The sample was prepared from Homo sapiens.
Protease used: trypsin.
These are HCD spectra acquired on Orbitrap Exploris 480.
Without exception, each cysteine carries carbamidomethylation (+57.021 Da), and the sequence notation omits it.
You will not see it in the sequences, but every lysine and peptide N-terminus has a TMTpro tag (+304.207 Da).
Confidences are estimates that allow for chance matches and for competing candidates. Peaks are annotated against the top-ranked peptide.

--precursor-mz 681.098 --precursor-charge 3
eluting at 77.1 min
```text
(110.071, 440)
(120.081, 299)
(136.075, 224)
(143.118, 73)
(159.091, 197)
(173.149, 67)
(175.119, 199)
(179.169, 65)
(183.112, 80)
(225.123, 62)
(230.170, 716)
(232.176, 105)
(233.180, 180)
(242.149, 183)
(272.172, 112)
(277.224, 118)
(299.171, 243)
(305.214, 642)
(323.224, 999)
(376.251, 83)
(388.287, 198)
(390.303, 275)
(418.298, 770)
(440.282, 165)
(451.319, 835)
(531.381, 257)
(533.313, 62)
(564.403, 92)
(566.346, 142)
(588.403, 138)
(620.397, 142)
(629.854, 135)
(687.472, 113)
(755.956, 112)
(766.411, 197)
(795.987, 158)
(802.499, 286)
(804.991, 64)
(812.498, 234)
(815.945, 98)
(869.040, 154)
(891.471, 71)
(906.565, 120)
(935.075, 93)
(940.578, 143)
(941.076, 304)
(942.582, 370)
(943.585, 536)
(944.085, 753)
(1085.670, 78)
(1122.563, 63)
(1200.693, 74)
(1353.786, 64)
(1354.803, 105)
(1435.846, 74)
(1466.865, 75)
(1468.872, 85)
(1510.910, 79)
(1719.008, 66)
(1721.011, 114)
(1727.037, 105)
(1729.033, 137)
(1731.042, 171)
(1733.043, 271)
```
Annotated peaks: nothing assigned
Possible sequences: unknown
Precursor neutral mass: 2040.272 Da